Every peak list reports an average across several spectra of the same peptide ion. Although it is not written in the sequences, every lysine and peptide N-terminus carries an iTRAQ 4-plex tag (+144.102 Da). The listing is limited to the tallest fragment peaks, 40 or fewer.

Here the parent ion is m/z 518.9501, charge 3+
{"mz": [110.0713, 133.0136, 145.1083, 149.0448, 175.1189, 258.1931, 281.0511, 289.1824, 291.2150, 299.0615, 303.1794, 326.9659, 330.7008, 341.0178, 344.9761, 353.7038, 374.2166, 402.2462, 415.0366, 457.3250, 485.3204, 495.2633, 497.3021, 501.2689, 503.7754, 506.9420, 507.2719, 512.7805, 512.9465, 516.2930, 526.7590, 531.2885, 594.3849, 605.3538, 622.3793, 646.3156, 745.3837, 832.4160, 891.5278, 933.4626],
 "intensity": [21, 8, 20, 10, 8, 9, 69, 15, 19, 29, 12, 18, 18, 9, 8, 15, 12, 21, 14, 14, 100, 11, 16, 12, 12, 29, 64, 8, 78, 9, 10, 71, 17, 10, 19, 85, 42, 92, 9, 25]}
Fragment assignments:
175.1189 → y1
402.2462 → y3
531.2885 → y4
646.3156 → y5
745.3837 → y6
832.4160 → y7
933.4626 → y8
258.1931 → b1
485.3204 → b3
622.3793 → b4
512.7805 → b8^2+
526.7590 → y9-18^2+
605.3538 → b4-17
303.1794 → b4-17^2+
353.7038 → b5-17^2+
503.7754 → b8-18^2+
457.3250 → a3
594.3849 → a4
512.9465 → prec-18^3+
110.0713 → immonium H
145.1083 → intact tag
Peptide matches:
#1 ILNHTSVDENIR - 99%
Modifications: only the fixed ones; Formula: C63[13C]3H111N20[15N]O22; Calculated monoisotopic mass: 1553.8284 Da; Explained intensity: 65%; Order not fixed by the main ion series: L2-N3, N10-I11

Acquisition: Source organism: Plasmodium falciparum. Spectra were acquired by HCD fragmentation.